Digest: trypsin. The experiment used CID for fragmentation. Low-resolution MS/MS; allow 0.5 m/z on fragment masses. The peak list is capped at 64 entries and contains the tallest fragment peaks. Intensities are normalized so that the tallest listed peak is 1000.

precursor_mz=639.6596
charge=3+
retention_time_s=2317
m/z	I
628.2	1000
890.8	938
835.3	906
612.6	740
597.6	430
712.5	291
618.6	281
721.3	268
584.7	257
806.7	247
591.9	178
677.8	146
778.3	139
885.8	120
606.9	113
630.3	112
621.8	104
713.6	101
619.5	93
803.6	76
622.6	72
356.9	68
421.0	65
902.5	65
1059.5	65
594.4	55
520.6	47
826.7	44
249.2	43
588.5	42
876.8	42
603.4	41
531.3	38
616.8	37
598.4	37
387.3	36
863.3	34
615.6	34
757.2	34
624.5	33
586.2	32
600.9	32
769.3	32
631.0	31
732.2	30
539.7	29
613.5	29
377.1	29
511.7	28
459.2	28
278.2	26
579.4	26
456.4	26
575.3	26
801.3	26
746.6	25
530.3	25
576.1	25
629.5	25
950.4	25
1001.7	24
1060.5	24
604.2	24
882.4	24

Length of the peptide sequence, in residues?
17 residues in total.

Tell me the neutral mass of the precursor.
Mass (neutral) 1915.957 Da, computed as (m/z − 1.00728) × 3.

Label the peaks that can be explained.
y3 +IVR (387.3) | y6 +PVE (712.5) | y8^2 +AK (456.4) | y11^2 +WQQ (677.8) | y12^2 +S (721.3) | y13^2 +N (778.3) | y14^2 +G (806.7) | y15^2 +G (835.3) | y16^2 +T (885.8) | b2 +M[Oxidation]T (249.2) | b11^2 (603.4) | b5-H2O (459.2) | b7-H2O (732.2) | a3 (278.2) | y10^2 or y16-H2O^3 (584.7) | y6+i (713.6)

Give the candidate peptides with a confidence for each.
M[Oxidation]TGGNSWQQAKPVEIVR
Confidence: 99%

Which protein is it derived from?
Deferrochelatase/peroxidase YfeX (A0A8W8IQC9), residues 288 to 304; it is shared, with other genes numbering 9.

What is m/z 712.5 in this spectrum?
The peak at m/z 712.5 is assigned to y6, which represents the last 6 residues (PVEIVR), charge 1+.